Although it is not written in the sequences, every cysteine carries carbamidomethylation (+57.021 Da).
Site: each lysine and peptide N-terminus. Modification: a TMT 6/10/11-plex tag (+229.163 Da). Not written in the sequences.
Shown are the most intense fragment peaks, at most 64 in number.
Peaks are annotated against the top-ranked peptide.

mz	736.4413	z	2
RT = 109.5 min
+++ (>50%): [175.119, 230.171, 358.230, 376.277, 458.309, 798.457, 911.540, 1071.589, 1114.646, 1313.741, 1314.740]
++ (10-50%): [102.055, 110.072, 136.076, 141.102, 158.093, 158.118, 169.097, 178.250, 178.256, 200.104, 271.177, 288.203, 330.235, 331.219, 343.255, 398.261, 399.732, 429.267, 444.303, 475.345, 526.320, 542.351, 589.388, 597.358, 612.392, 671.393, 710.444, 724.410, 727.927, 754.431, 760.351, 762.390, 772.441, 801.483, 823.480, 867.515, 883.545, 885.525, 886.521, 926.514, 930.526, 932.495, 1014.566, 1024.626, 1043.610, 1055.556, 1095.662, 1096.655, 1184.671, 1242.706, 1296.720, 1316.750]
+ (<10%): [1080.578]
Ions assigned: 175.119 y1; 288.203 y2; 458.309 y4; 801.483 y7; 930.526 y8; 1043.610 y9; 1114.646 y10; 358.230 b1; 429.267 b2; 542.351 b3; 671.393 b4; 772.441 b5; 885.525 b6; 1014.566 b7; 1071.589 b8; 1184.671 b9; 158.093 y1-NH3; 271.177 y2-NH3; 754.431 b5-H2O; 867.515 b6-H2O; 330.235 a1; 727.927 prec-NH3++; 102.055 imm(E); 230.171 cleaved tag
Hits:
  QALETIEGILR - 0.99
Modifications: only the fixed ones; Theoretical neutral mass: 1470.8609 Da; Mass error: +4.9 ppm; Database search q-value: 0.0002; Protein match: Transcriptional regulator, MerR family (Dhaf_0114, B8FZA0); Protein positions: 94-104; Taxon: Desulfitobacterium hafniense; Observed mass: 1470.868 Da; Residues the ladder does not order: none

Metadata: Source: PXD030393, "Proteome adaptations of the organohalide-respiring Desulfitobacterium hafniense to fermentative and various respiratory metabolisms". Sampled organism(s): Desulfitobacterium hafniense DCB-2. Sample conditions: strain: DCB-2; material: cells; extract: OFF-Gel peptide fraction; fraction: 02. The digest was prepared with trypsin. Acquisition details: instrument Orbitrap Fusion Lumos, fragmentation HCD.